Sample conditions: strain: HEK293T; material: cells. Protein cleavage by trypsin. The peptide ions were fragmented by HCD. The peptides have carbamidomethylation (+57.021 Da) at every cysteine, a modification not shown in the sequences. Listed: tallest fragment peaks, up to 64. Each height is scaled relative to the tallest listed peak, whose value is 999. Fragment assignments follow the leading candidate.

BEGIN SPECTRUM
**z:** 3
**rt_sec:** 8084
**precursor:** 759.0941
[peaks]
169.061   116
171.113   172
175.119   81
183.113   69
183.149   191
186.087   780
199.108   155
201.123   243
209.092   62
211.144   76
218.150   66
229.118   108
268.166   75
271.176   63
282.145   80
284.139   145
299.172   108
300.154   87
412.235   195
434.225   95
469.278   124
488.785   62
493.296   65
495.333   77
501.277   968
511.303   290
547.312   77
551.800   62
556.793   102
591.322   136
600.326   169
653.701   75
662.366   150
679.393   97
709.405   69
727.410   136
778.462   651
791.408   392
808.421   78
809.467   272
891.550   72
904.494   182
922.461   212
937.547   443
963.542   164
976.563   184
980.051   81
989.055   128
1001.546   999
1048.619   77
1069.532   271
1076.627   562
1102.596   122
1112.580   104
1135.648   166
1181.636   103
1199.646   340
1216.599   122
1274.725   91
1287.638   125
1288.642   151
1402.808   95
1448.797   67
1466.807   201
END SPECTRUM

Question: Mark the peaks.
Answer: 169.061 b2-NH3, 171.113 int(GL), 175.119 y1, 183.149 int(IP-CO), 186.087 b2, 199.108 int(PT), 211.144 int(IP), 268.166 int(PGL), 271.176 a3, 282.145 b3-NH3, 284.139 int(PW), 299.172 b3, 412.235 int(PWK), 469.278 y8-CH4SO(2+), 501.277 y8(2+), 511.303 int(PWKV), 551.800 y9(2+), 591.322 y10-H2O(2+), 600.326 y10(2+), 662.366 y5, 727.410 y6-CH4SO, 791.408 y6, 809.467 b7, 904.494 y7, 937.547 y8-CH4SO, 963.542 b9, 980.051 y17-H2O(2+), 989.055 y17(2+), 1001.546 y8, 1076.627 b10, 1102.596 y9, 1135.648 y10-CH4SO, 1181.636 y10-H2O, 1199.646 y10, 1274.725 b12, 1402.808 y13-CH4SO, 1448.797 y13-H2O, 1466.807 y13

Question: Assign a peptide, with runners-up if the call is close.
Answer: ANIPWKVPGLPTPIENM(+15.99)ILR (prob. 0.99)

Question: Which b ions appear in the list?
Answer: b2, b3, b7, b9, b10 and b12.

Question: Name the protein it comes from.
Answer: Pre-mRNA-processing-splicing factor 8 (PRPF8, Q6P2Q9), residues 722 to 741.